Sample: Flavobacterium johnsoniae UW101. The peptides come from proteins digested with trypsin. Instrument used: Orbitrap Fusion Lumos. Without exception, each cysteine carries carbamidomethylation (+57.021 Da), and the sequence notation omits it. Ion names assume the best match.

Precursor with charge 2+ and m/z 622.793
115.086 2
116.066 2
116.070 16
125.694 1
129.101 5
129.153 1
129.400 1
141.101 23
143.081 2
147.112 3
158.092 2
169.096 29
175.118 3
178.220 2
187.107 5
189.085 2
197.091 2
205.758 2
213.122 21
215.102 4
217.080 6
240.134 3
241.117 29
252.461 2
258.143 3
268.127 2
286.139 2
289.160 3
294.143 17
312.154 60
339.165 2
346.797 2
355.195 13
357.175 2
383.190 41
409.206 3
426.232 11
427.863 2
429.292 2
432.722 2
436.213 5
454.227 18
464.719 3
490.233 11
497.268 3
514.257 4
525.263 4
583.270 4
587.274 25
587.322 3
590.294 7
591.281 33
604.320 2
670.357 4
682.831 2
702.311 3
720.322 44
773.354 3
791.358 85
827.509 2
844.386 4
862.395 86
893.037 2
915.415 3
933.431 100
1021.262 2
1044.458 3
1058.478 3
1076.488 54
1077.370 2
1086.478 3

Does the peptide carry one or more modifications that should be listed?
Yes. Present: methylation on E3.

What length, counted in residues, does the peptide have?
It contains 13 residues.

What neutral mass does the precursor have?
Mass (neutral) 1243.571 Da, computed as (m/z − 1.00728) × 2.

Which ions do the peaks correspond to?
115.086 AA-CO internal | 141.101 a2 | 143.081 AA internal | 158.092 y1-NH3 | 169.096 b2 | 175.118 y1 | 187.107 E(me)A-CO internal | 189.085 TS internal | 197.091 E(me)A-H2O internal | 213.122 PE(me)-CO internal | 215.102 E(me)A internal | 241.117 PE(me) internal | 268.127 E(me)AA-H2O internal | 286.139 E(me)AA internal | 289.160 y3 | 294.143 b3-H2O | 312.154 b3 | 355.195 a4 | 357.175 E(me)AAA internal | 383.190 b4 | 426.232 a5 | 436.213 b5-H2O | 454.227 b5 | 490.233 y5 | 497.268 a6 | 525.263 b6 | 583.270 PE(me)AAAE internal | 587.274 y12++ | 591.281 y6 | 702.311 y7-H2O | 720.322 y7 | 773.354 y8-H2O | 791.358 y8 | 844.386 y9-H2O | 862.395 y9 | 915.415 y10-H2O | 933.431 y10 | 1058.478 y11-H2O | 1076.488 y11

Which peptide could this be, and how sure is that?
APE(me)AAAETSNGGR
Match probability: 90%

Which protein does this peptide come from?
Dihydrolipoamide acetyltransferase component of pyruvate dehydrogenase complex (Fjoh_1552, A5FJN7), residues 236 to 248.

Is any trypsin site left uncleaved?
The peptide contains none.